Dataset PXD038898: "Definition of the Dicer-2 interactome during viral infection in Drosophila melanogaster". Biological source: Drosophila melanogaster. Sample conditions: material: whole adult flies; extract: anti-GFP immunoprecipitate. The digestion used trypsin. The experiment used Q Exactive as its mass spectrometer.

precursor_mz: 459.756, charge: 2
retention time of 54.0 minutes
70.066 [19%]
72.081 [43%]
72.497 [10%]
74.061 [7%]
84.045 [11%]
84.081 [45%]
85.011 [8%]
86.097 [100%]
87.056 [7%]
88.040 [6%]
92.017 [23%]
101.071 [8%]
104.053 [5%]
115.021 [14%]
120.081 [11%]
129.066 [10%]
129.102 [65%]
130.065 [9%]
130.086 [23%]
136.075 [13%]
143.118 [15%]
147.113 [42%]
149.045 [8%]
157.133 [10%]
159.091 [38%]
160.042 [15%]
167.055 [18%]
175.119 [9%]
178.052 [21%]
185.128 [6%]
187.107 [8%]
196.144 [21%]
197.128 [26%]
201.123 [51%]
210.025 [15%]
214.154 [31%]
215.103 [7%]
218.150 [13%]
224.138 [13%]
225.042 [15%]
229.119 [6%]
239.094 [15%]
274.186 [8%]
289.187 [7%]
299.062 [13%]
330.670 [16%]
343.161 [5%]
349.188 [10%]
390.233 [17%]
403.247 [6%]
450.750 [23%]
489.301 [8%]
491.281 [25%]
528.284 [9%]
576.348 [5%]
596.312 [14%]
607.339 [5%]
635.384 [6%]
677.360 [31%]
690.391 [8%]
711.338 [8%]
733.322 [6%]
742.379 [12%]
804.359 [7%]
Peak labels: 147.113 = y1, 218.150 = y2, 289.187 = y3, 390.233 = y4, 491.281 = y5, 677.360 = y6, 129.102 = y1-H2O, 130.086 = y1-NH3, 201.123 = y2-NH3, 187.107 = y4-NH3(2+), 330.670 = y6-NH3(2+), 224.138 = b2-H2O, 101.071 = a1, 214.154 = a2, 450.750 = precursor-H2O(2+), 74.061 = imm T, 84.045 = imm Q-NH3, 84.081 = imm K-NH3, 86.097 = imm L/I, 159.091 = imm W
Likeliest peptide: QIWTTAAK
Chance of being right: 0.99
Also possible: none
Modified residues: none | Calculated monoisotopic mass: 917.4971 Da | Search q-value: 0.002 | Source protein: Pre-mRNA-processing factor 6 (Prp6, Q9VVU6) | Location: 455-462 | Species: Drosophila melanogaster | Observed mass: 917.497 Da | Order not shown by the fragments: Q1-I2